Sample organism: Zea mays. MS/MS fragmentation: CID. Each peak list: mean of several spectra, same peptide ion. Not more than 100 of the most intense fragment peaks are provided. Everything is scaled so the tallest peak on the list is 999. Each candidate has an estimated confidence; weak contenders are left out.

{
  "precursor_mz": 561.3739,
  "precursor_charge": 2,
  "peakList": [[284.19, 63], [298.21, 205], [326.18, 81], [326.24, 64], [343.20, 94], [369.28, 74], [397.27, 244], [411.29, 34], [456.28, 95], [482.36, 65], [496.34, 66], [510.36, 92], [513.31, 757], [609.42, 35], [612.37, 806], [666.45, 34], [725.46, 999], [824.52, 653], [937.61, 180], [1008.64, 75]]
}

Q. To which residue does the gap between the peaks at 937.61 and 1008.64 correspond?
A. The gap is 71.03, which matches alanine (A), residue mass 71.04.

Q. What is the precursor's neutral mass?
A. 1120.733 Da; that is (m/z − 1.00728) times 2.

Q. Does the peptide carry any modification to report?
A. No modifications to list.

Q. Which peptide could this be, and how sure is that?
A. LAIVLVGLPAR
Confidence: confident, 99%

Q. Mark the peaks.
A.
343.20: y3
456.28: y4
513.31: y5
612.37: y6
725.46: y7
824.52: y8
937.61: y9
1008.64: y10
298.21: b3
397.27: b4
510.36: b5
609.42: b6
666.45: b7
326.18: y3-NH3
369.28: a4
482.36: a5
284.19: internal AIV
326.24: internal IVL